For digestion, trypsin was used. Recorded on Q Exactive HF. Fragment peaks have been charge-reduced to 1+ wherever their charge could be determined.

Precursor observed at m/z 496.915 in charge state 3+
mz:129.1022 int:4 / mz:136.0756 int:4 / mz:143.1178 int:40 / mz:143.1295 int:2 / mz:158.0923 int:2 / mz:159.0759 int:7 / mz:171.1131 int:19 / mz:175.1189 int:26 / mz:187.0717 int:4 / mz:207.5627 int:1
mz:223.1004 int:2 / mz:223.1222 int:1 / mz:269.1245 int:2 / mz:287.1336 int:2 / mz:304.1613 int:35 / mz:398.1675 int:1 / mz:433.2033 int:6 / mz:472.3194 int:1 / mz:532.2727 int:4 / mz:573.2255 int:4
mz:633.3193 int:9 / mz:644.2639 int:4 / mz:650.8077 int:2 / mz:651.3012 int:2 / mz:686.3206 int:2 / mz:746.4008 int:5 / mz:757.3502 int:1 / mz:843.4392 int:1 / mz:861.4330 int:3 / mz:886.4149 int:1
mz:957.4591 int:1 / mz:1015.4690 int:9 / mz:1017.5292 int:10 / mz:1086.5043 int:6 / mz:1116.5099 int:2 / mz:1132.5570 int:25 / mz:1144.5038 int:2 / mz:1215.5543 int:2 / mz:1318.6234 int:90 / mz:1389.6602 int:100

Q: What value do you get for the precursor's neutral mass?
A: 1487.723 Da. Working: subtract the proton mass 1.00728 from the m/z, then multiply by 3.

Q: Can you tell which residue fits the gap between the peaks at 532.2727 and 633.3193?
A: The step is 101.0466; threonine (T) has residue mass 101.0477 and matches it.

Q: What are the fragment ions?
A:
ion	m/z
y12	1389.6602
y11	1318.6234
a2	143.1178
y2	304.1613
y1	175.1189
y9	1132.5570
b2	171.1131
y8	1017.5292
y5	633.3193
int GE-28	159.0759
y3	433.2033
y6	746.4008
int GE	187.0717
y4	532.2727
y7	861.4330
y1-17	158.0923
y11-18^2	650.8077
y2-17	287.1336
y11-17^2	651.3012
b9	957.4591

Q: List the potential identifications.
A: VAGEDRDLTVEER (0.99)

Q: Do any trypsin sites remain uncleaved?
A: 1, on the C-terminal side of R6.

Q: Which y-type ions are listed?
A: y1, y2, y3, y4, y5, y6, y7, y8, y9, y11 and y12.

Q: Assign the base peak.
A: Assignment for m/z 1389.6602: y12, i.e. the last 12 residues (AGEDRDLTVEER), charge 1+.